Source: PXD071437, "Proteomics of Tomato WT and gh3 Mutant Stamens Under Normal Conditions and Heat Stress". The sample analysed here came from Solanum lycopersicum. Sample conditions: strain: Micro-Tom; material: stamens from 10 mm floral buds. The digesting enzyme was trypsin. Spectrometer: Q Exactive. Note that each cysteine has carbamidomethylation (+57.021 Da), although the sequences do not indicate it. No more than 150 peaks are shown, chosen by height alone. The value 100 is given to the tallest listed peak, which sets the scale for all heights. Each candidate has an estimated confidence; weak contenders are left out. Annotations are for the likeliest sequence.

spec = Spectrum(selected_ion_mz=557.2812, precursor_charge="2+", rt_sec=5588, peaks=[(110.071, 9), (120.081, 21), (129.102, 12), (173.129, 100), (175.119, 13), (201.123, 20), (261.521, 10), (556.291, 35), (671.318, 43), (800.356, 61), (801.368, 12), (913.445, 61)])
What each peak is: a2 = 173.129 | y6 = 800.356 | y7 = 913.445 | y5 = 671.318 | imm F = 120.081 | b2 = 201.123 | y1 = 175.119
Ranked matches:
#1 SLLEDFFSR | 99%
Modified residues: none
Chemical formula: C51H76N12O16
Theoretical neutral mass: 1112.5502 Da
Precursor mass error: -2.1 ppm
Bonds covered: 4 of 8
Neutral mass: 1112.548 Da